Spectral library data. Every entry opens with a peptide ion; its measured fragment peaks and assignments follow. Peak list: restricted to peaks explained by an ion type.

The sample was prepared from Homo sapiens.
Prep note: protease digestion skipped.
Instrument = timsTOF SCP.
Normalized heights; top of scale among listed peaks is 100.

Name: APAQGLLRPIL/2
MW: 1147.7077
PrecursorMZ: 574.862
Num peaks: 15
342.240 1 y3
455.304 1 y8++
498.340 3 y4
538.300 1 b6
566.354 3 precursor-NH3++
611.428 3 y5
724.507 1 y6
781.533 7 y7
807.486 2 b8
909.598 4 y8
980.635 3 y9
1017.620 2 b10
1060.656 2 y10-NH3
1077.685 13 y10
1148.722 100 precursor
Confidence: very strong

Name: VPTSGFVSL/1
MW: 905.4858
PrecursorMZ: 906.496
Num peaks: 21
343.167 5 internal-PTSG
367.199 6 b4-H2O
385.214 5 b4
391.204 9 internal-SGFV
424.224 4 b5-H2O
442.228 11 b5
490.236 55 internal-PTSGF
561.306 53 a6
571.284 16 b6-H2O
572.297 7 b6-H2O isotope
589.298 98 b6
609.330 18 y6
660.369 28 a7
688.368 100 b7
710.372 7 y7
747.399 9 a8
757.398 29 b8-H2O
775.398 24 b8
776.388 10 b8 isotope
807.429 30 y8
888.484 24 precursor-H2O
Confidence: very strong

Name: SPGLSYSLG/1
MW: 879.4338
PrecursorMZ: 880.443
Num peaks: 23
242.116 25 b3
258.144 14 y3-H2O
327.206 31 a4
355.200 35 b4
424.224 30 b5-H2O
425.222 10 b5-H2O isotope
442.231 61 b5
451.222 9 internal-LSYS
518.262 9 internal-PGLSY
526.247 10 y5
577.297 32 a6
587.282 81 b6-H2O
605.297 100 b6
621.329 7 y6-H2O
674.318 76 b7-H2O
678.349 15 y7-H2O
692.328 69 b7
696.352 11 y7
777.418 22 a8
787.403 58 b8-H2O
793.412 60 y8
805.411 89 b8
862.437 47 precursor-H2O
Confidence: very strong

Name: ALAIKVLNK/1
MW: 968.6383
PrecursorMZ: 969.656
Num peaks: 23
256.167 18 b3
261.154 6 y2
298.218 3 internal-LAI
327.207 2 internal-VLN
341.259 9 a4
369.251 12 b4
374.245 4 y3
412.289 6 internal-AIKV
455.302 3 y4-H2O
456.281 8 y4-NH3
473.311 17 y4
568.415 6 a6
578.398 14 b6-H2O
584.371 3 y5-NH3
596.414 100 b6
601.404 27 y5
681.506 3 a7
691.499 3 b7-H2O
709.498 26 b7
714.484 12 y6
785.540 4 y7
823.542 5 b8
952.631 6 precursor-NH3
Confidence: very strong

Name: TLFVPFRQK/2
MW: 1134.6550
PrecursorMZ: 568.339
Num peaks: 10
362.210 9 b3
433.280 1 a4
461.275 4 b4
560.324 3 y4-H2O
658.370 1 y5-NH3
675.395 34 y5
774.463 7 y6
921.539 11 y7
1034.618 3 y8
1135.662 100 precursor
Confidence: very strong

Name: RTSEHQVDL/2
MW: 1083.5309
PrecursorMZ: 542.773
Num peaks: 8
474.233 2 b4
533.768 1 precursor-H2O++
611.291 4 b5
711.356 1 a6
739.352 7 b6
838.421 9 b7
953.454 11 b8
1084.542 100 precursor
Confidence: very strong